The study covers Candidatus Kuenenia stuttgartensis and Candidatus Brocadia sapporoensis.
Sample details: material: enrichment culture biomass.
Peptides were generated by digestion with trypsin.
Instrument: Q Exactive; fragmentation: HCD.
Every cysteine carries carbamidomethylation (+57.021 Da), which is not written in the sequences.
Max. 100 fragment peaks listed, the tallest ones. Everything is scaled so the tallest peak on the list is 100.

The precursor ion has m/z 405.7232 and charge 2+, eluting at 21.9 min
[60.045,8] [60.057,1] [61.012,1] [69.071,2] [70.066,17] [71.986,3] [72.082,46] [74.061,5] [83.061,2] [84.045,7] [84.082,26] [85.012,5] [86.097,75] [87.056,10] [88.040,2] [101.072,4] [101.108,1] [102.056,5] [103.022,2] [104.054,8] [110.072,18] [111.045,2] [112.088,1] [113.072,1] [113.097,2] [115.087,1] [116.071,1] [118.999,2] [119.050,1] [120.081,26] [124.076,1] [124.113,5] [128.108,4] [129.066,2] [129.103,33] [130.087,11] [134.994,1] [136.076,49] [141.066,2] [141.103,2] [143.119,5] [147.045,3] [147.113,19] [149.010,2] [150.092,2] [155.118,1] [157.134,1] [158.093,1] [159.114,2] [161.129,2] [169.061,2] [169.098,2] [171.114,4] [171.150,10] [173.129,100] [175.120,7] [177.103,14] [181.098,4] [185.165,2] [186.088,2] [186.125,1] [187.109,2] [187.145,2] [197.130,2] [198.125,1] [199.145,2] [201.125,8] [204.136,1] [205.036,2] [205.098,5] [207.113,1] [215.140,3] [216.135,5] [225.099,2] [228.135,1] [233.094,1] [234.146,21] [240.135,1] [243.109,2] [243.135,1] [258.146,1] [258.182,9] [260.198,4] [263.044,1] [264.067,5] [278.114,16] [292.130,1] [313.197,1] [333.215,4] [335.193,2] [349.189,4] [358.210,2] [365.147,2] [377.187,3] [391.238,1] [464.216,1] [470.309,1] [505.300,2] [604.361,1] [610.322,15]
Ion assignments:
- a2, 173.13
- imm. L/I, 86.10
- imm. Y, 136.08
- imm. V, 72.08
- y1-H2O, 129.10
- imm. K-NH3, 84.08
- y2, 234.15
- y1, 147.11
- int GGY, 278.11
- y6, 610.32
- y1-NH3, 130.09
- a1, 60.05
- b2, 201.13
- y2-H2O, 216.14
- int LG-CO, 143.12
- y3, 333.22
- int LG, 171.11
- int VS, 187.11
- int VS-H2O, 169.10
- int VS-CO, 159.11
- b3-H2O, 240.14
- int LGG, 228.14
- imm. K, 101.11
- b3, 258.15
Best candidate: SLGGYVSK
Estimated confidence: 98%
Alternative assignments: none
Mods: none; Precursor mass error: +4.3 ppm; Intensity explained: 63%; Backbone bonds with an ion: 5 of 7; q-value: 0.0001; Protein match: Quinolinate synthase (nadA, Q1Q697); Position in protein: 151-158; Measured neutral mass: 809.432 Da; Residues whose order the peaks leave open: S1-L2, G4-Y5